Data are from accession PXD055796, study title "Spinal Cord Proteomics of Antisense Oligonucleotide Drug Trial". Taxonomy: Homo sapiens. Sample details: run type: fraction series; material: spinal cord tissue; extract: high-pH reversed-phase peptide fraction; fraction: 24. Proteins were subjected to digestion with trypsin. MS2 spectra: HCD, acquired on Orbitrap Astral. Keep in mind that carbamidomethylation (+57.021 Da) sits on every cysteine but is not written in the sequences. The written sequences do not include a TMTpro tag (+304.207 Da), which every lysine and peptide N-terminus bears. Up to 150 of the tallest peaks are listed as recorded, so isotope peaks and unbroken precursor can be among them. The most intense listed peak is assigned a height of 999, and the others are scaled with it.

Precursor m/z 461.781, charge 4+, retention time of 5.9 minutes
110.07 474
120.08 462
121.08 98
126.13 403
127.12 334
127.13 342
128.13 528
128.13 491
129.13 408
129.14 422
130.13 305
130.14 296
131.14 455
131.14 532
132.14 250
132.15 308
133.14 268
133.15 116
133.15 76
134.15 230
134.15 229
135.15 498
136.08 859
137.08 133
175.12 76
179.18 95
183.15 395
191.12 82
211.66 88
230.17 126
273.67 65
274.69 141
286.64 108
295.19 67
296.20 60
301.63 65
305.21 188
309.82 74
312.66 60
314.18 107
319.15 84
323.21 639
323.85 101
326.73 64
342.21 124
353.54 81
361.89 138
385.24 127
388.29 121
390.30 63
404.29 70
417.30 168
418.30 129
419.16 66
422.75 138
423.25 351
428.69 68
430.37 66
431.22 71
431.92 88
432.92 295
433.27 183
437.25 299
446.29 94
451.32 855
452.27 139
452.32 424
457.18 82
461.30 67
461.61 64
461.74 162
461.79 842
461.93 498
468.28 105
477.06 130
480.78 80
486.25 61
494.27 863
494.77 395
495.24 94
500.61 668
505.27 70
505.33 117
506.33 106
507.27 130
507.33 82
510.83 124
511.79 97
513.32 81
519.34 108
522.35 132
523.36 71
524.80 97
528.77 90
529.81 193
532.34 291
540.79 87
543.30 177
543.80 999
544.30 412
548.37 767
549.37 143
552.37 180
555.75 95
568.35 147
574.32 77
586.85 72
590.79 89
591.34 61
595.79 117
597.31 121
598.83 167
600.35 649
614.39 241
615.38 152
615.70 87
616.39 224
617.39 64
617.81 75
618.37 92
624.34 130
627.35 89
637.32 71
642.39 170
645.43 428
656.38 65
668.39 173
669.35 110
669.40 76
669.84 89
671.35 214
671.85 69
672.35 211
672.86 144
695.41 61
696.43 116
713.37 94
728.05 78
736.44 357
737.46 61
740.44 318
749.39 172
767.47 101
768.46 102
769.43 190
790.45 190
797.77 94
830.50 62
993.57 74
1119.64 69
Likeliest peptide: QVFGHNVIPPK
How sure: confident
PTMs: only the fixed ones; Elemental formula: C74[13C]14H140N18[15N]4O20; Monoisotopic mass: 1843.0965 Da; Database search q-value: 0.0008; Stretches of unproven order: F3-G4
Marked peaks: immonium H 110.07, immonium F 120.08, tag reporter 126.13, tag reporter 127.12, tag reporter 127.13, tag reporter 128.13, tag reporter 128.13, tag reporter 129.13, tag reporter 129.14, tag reporter 130.13, tag reporter 130.14, tag reporter 131.14, tag reporter 131.14, tag reporter 132.14, tag reporter 132.15, tag reporter 133.14, tag reporter 133.15, tag reporter 133.15, tag reporter 134.15, tag reporter 134.15, tag reporter 135.15, y2(2+) 274.69, whole tag 305.21, y3(2+) 323.21, b1 433.27, b5(2+) 437.25, y1 451.32, y1 iso1 452.32, b6(2+) 494.27, b6(2+) iso1 494.77, b2 532.34, b7(2+) 543.80, b7(2+) iso1 544.30, y2 548.37, y2 iso1 549.37, b8-H2O(2+) 591.34, b8(2+) 600.35, y3 645.43, b4 736.44